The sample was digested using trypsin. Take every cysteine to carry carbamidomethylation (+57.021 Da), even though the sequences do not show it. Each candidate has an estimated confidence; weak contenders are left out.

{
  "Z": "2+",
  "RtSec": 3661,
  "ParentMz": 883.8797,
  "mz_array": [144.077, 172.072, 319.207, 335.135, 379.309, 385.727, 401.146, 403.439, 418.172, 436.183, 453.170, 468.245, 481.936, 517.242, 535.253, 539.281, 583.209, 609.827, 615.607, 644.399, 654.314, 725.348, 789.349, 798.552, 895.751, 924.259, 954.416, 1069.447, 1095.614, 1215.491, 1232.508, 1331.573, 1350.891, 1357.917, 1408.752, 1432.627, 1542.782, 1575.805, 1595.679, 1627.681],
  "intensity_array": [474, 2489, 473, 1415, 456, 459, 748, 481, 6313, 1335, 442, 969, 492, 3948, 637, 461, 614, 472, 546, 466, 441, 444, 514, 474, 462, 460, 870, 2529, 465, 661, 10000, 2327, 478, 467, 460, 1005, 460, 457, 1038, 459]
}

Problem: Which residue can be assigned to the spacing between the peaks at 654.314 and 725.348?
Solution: The gap amounts to 71.034; the matching residue is alanine (A) at residue mass 71.037.

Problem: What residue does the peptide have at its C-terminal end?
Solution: Lysine [K].

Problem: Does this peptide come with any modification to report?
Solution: Yes, report carbamylation on the N-terminus.

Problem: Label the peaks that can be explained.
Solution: y4 468.245, y5 +A 539.281, y6 +D 654.314, y7 +A 725.348, y9 +ND 954.416, y10 +D 1069.447, y11 +Y 1232.508, y12 +V 1331.573, y13 +T 1432.627, y14 +Y 1595.679, b1 +(carb)-Q 172.072, b2 +Y 335.135, b3 +T 436.183, b4 +V 535.253, y11-NH3 1215.491, y14-H2O++ 789.349, b3-H2O 418.172, b4-H2O 517.242, a1 144.077

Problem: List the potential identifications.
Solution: (carb)-QYTVYDNDADASYAK [0.90]

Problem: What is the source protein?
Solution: 3-isopropylmalate dehydratase large subunit (leuC, A0A916KMC5), residues 242 to 256.

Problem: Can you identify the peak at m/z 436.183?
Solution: That's b3 at m/z 436.183, in other words the first 3 residues (QYT), charge 1+.

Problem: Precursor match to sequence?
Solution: Error in ppm: +1.0 (calculated m/z 883.8788).

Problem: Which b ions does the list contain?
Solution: b1, b2, b3 and b4.